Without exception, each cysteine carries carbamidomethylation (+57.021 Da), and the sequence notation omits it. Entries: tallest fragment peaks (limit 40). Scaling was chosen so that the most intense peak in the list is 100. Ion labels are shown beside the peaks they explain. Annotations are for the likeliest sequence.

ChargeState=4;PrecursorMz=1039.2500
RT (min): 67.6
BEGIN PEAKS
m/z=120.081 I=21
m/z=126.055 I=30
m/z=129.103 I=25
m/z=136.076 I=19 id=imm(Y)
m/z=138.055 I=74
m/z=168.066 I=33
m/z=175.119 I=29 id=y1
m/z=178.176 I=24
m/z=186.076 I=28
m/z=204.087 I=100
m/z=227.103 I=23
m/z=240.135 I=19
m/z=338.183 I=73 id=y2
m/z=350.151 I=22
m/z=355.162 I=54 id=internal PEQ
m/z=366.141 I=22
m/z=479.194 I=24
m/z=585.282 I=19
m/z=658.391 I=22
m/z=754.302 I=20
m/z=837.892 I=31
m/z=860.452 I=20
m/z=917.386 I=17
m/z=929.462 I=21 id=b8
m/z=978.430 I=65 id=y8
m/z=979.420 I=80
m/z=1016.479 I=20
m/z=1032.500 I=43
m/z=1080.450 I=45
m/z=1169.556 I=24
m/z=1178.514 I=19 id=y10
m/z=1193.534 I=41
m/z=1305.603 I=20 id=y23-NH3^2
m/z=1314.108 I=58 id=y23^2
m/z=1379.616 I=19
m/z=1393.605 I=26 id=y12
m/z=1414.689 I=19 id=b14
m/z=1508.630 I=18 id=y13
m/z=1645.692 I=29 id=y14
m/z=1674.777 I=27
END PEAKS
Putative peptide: VKEENSEISVNAGGIPEQIQSLSVHDSQAQ(+0.98)PNANEDYR
Conf.: unlikely, 35%
Other contenders: VKEENSEISVNAGGIPEQIQSLSVHDSQAQPNAN(+0.98)EDYR (unlikely, 25%); VKEENSEISVNAGGIPEQIQSLSVHDSQAQPN(+0.98)ANEDYR (unlikely, 20%)
The doubt is over which residue is modified.
Source protein: STE20/SPS1-related proline-alanine-rich protein kinase (Stk39, Q9Z1W9) | Taxon: Mus musculus | Observed mass: 4152.971 Da

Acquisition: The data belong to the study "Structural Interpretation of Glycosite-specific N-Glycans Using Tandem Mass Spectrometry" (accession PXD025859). Conditions of this sample: organism: Mus musculus; material: brain; treatment: untreated; extract: MAX glycopeptide enrichment. Cleaved with trypsin. Which instrument and fragmentation? Orbitrap Fusion Lumos and HCD.